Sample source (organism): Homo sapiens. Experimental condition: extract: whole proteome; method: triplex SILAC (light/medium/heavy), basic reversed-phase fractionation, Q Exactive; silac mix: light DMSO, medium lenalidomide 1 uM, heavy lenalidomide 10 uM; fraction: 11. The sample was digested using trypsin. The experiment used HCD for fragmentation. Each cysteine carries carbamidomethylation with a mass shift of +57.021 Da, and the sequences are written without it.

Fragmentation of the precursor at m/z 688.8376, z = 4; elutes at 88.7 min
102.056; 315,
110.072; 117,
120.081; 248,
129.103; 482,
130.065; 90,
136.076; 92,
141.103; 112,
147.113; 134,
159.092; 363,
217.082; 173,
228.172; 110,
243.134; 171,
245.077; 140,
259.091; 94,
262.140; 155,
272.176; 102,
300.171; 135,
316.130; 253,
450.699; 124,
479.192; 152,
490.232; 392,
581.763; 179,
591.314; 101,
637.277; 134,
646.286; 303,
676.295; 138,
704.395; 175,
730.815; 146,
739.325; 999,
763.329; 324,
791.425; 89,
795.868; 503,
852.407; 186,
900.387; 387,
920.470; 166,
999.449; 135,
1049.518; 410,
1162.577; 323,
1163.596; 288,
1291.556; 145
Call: VKFSELSEELLWEYVHSGEPMDK (confidence 99%)
Modified residues: none | Chemical formula: C125H186N28O40S | Calculated mass: 2751.3102 Da | Mass error: +4.0 ppm | Bonds covered: 17 of 22 | Protein's organism: Homo sapiens | Residues the ladder does not order: V1-K2, F3-E5, G18-E19, P20-M21
Peak assignments:
- y(12)(2+), 739.33
- y(13)(2+), 795.87
- y(1)-H2O, 129.10
- b(9), 1049.52
- y(4), 490.23
- y(8), 900.39
- imm(W), 159.09
- y(7), 763.33
- imm(E), 102.06
- y(11)(2+), 646.29
- internal WE, 316.13
- imm(F), 120.08
- y(14)(2+), 852.41
- y(10)(2+), 581.76
- b(6), 704.40
- internal SE, 217.08
- internal EL, 243.13
- b(8), 920.47
- y(2), 262.14
- internal WEY, 479.19
- y(12)-NH3(2+), 730.82
- y(11), 1291.56
- y(6), 676.30
- internal LW, 300.17
- y(9), 999.45
- y(1), 147.11
- y(11)-H2O(2+), 637.28
- y(8)(2+), 450.70
- imm(H), 110.07
- b(2), 228.17
- internal LW-CO, 272.18
- b(5), 591.31
- internal EE, 259.09
- imm(Y), 136.08
- b(7), 791.43